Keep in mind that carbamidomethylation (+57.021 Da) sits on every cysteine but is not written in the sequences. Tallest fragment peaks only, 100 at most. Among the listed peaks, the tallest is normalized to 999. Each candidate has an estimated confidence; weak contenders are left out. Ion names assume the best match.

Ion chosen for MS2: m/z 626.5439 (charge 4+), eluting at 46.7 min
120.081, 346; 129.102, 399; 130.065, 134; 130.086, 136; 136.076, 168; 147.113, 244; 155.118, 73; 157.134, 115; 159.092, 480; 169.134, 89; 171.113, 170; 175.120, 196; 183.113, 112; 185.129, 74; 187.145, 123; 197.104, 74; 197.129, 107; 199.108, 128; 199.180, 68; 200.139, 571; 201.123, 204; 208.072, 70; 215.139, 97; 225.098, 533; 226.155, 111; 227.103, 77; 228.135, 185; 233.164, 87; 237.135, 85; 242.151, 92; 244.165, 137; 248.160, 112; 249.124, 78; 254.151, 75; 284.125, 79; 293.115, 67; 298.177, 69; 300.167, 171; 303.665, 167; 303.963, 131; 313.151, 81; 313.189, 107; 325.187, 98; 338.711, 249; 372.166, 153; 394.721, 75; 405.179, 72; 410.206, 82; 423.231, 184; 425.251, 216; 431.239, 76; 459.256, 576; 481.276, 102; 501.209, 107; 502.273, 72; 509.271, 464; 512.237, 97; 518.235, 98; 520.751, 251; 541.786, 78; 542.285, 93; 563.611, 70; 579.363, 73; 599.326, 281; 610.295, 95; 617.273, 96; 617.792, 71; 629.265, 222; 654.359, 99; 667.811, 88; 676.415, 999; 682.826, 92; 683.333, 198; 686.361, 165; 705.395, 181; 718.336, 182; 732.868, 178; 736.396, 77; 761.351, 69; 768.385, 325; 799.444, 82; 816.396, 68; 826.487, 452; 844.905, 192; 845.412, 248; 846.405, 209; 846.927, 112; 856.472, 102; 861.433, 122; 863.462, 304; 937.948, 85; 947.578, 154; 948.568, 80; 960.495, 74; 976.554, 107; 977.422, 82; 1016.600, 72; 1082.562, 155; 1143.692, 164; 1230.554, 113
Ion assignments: [(147.113, "y_1"), (248.160, "y_2"), (459.256, "y_4"), (960.495, "y_8"), (610.295, "y_10++"), (667.811, "y_11++"), (718.336, "y_12++"), (816.396, "y_14++"), (844.905, "y_15++"), (563.611, "y_15+++"), (937.948, "y_16++"), (225.098, "b_2"), (372.166, "b_3"), (501.209, "b_4"), (629.265, "b_5"), (129.102, "y_1-H2O"), (130.086, "y_1-NH3"), (197.104, "a_2"), (254.151, "int. GT(-18.01)L"), (298.177, "int. T(-18.01)LT"), (313.151, "int. PNT"), (405.179, "int. FEQ"), (120.081, "immonium F"), (159.092, "immonium W"), (845.412, "y_15++ iso1")]
Ranking: {"SHFEQWGT(-18.01)LTDCVVMRDPNTK": 0.85}
Molecular formula: C108H163N31O34S2; Theoretical neutral mass: 2502.1420 Da; Error: +1.8 ppm; Backbone bonds with an ion: 13 of 20; Measured neutral mass: 2502.146 Da

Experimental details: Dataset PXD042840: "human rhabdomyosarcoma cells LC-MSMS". The specimen is from Homo sapiens. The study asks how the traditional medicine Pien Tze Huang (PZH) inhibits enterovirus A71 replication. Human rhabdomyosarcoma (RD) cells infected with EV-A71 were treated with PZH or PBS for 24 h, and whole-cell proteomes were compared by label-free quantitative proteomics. Experimental condition: strain: RD cell line; EV-A71 strain H; material: cells; medium: DMEM with 2% FBS; treatment: EV-A71 infection + Pien Tze Huang; dose: 20 µg/mL Pien Tze Huang; MOI 0.01; time: 24 h. Digestion of the proteins employed trypsin. How were the spectra acquired? On Q Exactive HF, using HCD.